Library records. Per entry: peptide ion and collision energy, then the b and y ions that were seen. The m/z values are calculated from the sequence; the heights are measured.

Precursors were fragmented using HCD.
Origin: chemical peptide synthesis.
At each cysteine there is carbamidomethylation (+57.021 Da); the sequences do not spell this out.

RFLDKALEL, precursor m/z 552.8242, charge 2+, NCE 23
132.102 60 y1
261.145 150 y2
304.177 20 b2
366.214 40 b6++
374.229 60 y3
417.261 50 b3
422.756 290 b7++
445.266 20 y4
487.277 999 b8++
532.288 180 b4
573.361 100 y5
660.383 130 b5
688.388 10 y6
731.420 170 b6
844.504 390 b7
948.540 20 y8
973.547 20 b8

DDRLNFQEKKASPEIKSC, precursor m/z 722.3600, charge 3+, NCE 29
179.048 500 y1
266.081 999 y2
367.181 50 y6++
381.182 50 b6++
387.162 50 b3
394.175 549 y3
507.260 250 y4
510.263 200 y9++
574.311 200 y10++
614.289 150 b5
637.828 599 b10++
638.832 100 y11++
673.347 500 b11++
716.863 500 b12++
733.355 549 y6
761.358 150 b6
820.387 250 y7
829.910 500 b14++
886.452 799 b15++
889.416 250 b7
891.424 300 y8
950.500 400 b16++
994.016 50 b17++
1018.459 400 b8
1146.554 250 b9

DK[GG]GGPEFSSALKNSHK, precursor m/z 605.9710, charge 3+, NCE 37
147.113 529 y1
284.172 320 y2
358.172 320 b2
371.204 220 y3
415.194 130 b3
442.751 110 y8++
485.247 559 y4
486.267 150 y9++
559.801 200 y10++
613.342 609 y5
672.849 370 y12++
698.310 290 b6
701.360 200 y13++
726.426 330 y6
729.870 619 y14++
797.463 380 y7
884.495 569 y8
971.527 999 y9
1118.595 529 y10

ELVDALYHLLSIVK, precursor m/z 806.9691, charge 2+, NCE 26
147.113 270 y1
243.134 569 b2
246.181 280 y2
342.202 100 b3
359.265 120 y3
446.297 330 y4
457.229 150 b4
528.266 310 b5
559.381 170 y5
578.858 290 y10++
627.840 30 b11++
636.372 420 y11++
641.350 250 b6
672.465 210 y6
685.906 889 y12++
742.448 150 y13++
804.414 150 b7
809.524 709 y7
941.473 140 b8
972.588 999 y8
1054.557 170 b9
1085.672 400 y9
1156.709 280 y10
1167.641 210 b10
1254.673 150 b11
1271.736 609 y11
1367.757 40 b12
1370.804 220 y12
1466.825 150 b13

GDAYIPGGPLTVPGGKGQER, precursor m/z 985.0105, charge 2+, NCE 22
407.156 200 b4
520.240 200 b5
725.394 999 y15++
781.936 80 y16++
828.432 280 y8
898.986 120 y18++
1141.589 80 b12
1238.685 40 y12
1449.781 519 y15

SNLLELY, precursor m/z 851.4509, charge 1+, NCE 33
182.081 110 y1
202.082 659 b2
295.165 100 y2
315.166 999 b3
428.250 260 b4
557.293 190 b5
670.377 50 b6

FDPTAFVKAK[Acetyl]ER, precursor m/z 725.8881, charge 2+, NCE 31
175.119 30 y1
263.103 30 b2
460.272 20 y7++
474.267 30 y3
495.790 90 y8++
532.240 50 b5
545.304 110 y4
546.314 70 y9++
594.840 999 y10++
652.354 100 y11++
673.399 190 y5
679.309 30 b6
772.468 140 y6
778.377 20 b7
919.536 190 y7
990.573 120 y8
1091.621 60 y9
1188.674 80 y10